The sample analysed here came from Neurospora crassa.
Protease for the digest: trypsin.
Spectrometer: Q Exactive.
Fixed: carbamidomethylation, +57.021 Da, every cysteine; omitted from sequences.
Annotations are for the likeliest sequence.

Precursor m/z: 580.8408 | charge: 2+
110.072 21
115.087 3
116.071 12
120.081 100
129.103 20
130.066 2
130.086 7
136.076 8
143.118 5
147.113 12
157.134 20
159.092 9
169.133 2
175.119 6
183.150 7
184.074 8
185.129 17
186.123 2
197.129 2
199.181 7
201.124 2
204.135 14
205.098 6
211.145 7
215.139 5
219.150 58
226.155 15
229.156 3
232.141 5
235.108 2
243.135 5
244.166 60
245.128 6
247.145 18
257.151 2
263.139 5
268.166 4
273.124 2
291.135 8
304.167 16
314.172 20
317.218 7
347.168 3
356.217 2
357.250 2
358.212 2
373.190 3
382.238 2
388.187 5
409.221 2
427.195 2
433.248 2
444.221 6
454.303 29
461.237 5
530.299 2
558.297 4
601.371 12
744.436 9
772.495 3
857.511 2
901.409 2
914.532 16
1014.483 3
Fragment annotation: y(1) (147.113); y(2) (244.166); y(3) (357.250); y(4) (454.303); y(5) (601.371); y(6) (744.436); y(7) (857.511); y(8) (914.532); b(2) (247.145); b(3) (304.167); y(1)-H2O (129.103); y(1)-NH3 (130.086); y(2)-H2O (226.155); a(2) (219.150); internal PL-CO (183.150); internal FG (205.098); internal PL (211.145); internal IE[Methyl]-CO (229.156); internal FP (245.128); internal IE[Methyl] (257.151); internal E[Methyl]F-CO (263.139); internal E[Methyl]F-H2O (273.124); internal E[Methyl]F (291.135); internal GIE[Methyl] (314.172); internal FPL (358.212); internal E[Methyl]FP (388.187); internal FGIE[Methyl] (461.237); Imm-F (120.081)
Peptide call: VFGIE[Methyl]FPLPK
Match probability: 90%
Also possible: -
Formula: C59H89N11O13; Calculated monoisotopic mass: 1159.6641 Da; Matched intensity: 69%; Bonds covered: 8 of 9; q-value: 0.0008; Protein match: Aminopeptidase (NCU09228, Q7S394); Location: 355-364; Protein's organism: Neurospora crassa